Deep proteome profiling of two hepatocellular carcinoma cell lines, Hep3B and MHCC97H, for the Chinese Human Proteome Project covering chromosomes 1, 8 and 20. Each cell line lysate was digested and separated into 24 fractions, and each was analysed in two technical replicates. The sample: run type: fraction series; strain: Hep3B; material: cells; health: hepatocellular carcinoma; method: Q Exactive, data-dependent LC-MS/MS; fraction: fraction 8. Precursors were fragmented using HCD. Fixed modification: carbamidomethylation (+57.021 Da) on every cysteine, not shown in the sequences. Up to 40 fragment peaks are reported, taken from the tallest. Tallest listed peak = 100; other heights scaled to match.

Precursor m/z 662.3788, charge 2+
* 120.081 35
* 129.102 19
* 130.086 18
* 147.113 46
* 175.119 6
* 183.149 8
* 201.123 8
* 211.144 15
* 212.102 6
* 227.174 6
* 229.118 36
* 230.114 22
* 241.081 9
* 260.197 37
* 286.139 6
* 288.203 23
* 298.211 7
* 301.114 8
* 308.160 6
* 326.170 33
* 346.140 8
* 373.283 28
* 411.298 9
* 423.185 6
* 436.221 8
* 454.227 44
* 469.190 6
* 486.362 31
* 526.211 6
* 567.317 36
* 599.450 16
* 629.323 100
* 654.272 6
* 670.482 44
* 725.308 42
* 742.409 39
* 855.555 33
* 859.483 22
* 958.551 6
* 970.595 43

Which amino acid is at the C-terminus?
Lysine (K)

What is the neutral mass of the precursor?
The m/z less the proton mass (1.00728), all multiplied by 2, is 1322.743 Da.

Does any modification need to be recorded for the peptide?
Yes. Present: cyclisation to pyroglutamate on the N-terminus.

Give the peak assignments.
y1 147.113 | y2 260.197 | y3 373.283 | y4 486.362 | y5 599.450 | y6 670.482 | y8 855.555 | y9 970.595 | b2 241.081 | b4 469.190 | b5 526.211 | b6 654.272 | b7 725.308 | y1-H2O 129.102 | y1-NH3 130.086 | a3 326.170 | internal-ID-CO 201.123 | internal-LL 227.174 | internal-ID 229.118 | internal-IDG 286.139 | internal-ALL 298.211 | internal-DGQ 301.114 | internal-ALLL 411.298

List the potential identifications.
[Gln->pyro-Glu]-QEIDGQALLLLK, confident, 99%

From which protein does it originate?
Polyhomeotic-like protein 1 (PHC1, P78364), residues 965 to 976 (other genes whose proteins hold it: 2).

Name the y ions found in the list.
y1, y2, y3, y4, y5, y6, y8 and y9.

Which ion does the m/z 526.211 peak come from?
Peak m/z 526.211 -> b5: the first 5 residues (QEIDG), charge 1+.